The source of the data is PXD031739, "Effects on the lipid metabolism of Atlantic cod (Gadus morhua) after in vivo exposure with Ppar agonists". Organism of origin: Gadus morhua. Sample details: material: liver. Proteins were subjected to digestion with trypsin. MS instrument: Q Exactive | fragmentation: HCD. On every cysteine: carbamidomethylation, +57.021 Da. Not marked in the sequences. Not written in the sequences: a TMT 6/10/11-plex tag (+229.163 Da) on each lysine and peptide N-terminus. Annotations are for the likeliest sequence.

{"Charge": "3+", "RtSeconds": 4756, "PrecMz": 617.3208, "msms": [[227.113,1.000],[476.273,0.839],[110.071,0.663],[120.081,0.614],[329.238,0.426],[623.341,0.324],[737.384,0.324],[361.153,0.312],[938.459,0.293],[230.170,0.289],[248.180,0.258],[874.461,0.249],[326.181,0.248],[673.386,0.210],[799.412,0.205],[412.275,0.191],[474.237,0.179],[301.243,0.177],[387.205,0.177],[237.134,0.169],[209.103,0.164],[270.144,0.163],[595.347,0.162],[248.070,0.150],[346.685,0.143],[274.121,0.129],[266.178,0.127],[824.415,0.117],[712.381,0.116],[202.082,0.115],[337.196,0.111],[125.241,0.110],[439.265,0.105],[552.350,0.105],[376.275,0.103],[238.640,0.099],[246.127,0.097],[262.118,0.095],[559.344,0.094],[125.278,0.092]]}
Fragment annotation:
* 110.07 = imm. H
* 120.08 = imm. F
* 202.08 = internal-NS
* 209.10 = y2-H2O
* 227.11 = y2
* 230.17 = intact tag
* 237.13 = internal-VH
* 246.13 = internal-CL-CO
* 248.07 = internal-SC
* 262.12 = internal-FN
* 274.12 = internal-CL
* 301.24 = a1
* 326.18 = y3
* 329.24 = b1
* 361.15 = internal-LSC
* 387.21 = internal-CLL
* 412.28 = b2-CH4SO
* 439.27 = y4
* 474.24 = internal-LSCL
* 476.27 = b2
* 552.35 = y5
* 559.34 = b3-CH4SO
* 595.35 = a3
* 623.34 = b3
* 673.39 = b4-CH4SO
* 712.38 = y6
* 737.38 = b4
* 799.41 = y7
* 824.42 = b5
* 874.46 = b6-CH4SO
* 938.46 = b6
Top candidate: VM(ox)FNSNLSCLLVHA
Est. probability: 0.99
Mods: oxidation on M2; Formula: C78[13C]4H133N20[15N]O23S2; Mass error: -1.3 ppm; Backbone bonds with an ion: 12 of 13; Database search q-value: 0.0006; Protein: Histamine N-methyltransferase (HNMT, A0A8C4YUW5); Residues: 278-291; Taxon: Gadus morhua; Residues whose order the peaks leave open: H13-A14